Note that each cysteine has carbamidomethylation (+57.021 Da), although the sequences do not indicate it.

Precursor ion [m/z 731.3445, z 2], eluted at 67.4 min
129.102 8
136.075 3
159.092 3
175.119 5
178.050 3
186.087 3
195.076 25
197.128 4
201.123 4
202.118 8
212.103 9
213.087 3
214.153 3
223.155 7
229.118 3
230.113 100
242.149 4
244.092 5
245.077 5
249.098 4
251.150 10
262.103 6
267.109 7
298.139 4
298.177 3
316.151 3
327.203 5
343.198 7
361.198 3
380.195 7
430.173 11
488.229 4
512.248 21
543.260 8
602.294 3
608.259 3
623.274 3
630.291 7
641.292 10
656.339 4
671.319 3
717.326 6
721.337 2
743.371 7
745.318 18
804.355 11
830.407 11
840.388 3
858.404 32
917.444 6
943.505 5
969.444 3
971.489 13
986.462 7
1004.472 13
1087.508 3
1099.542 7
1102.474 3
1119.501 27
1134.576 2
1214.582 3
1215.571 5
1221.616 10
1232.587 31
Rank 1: TQIDSLYEHIQD [near certain, 99%]
Elemental formula: C63H96N16O24; Explained intensity: 63%; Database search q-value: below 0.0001; Taxon: Homo sapiens; Observed mass: 1460.674 Da
Fragment assignments:
immonium Y	136.075
internal-SL	201.123
a2	202.118
b2-H2O	212.103
b2-NH3	213.087
internal-HI-CO	223.155
internal-ID	229.118
b2	230.113
internal-QI	242.149
y2-H2O	244.092
y2-NH3	245.077
internal-EH-H2O	249.098
internal-HI	251.150
y2	262.103
internal-EH	267.109
internal-IDS-H2O	298.139
internal-IDS	316.151
b3	343.198
internal-EHI	380.195
internal-YEH	430.173
y4	512.248
internal-LYEH	543.260
y5-H2O	623.274
y5	641.292
y6	804.355
y7	917.444
y8-H2O	986.462
y8	1004.472
b9	1087.508
y9-NH3	1102.474
y9	1119.501
y10-H2O	1214.582
y10-NH3	1215.571
y10	1232.587

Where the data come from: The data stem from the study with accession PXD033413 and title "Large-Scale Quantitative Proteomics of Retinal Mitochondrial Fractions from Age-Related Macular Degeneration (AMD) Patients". Species of origin: Homo sapiens. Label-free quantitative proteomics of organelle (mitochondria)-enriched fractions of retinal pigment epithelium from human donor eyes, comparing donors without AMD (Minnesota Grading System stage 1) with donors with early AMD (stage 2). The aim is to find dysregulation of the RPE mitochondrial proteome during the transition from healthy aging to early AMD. Cleaved with trypsin. Mass spectrometer: Orbitrap Fusion Lumos.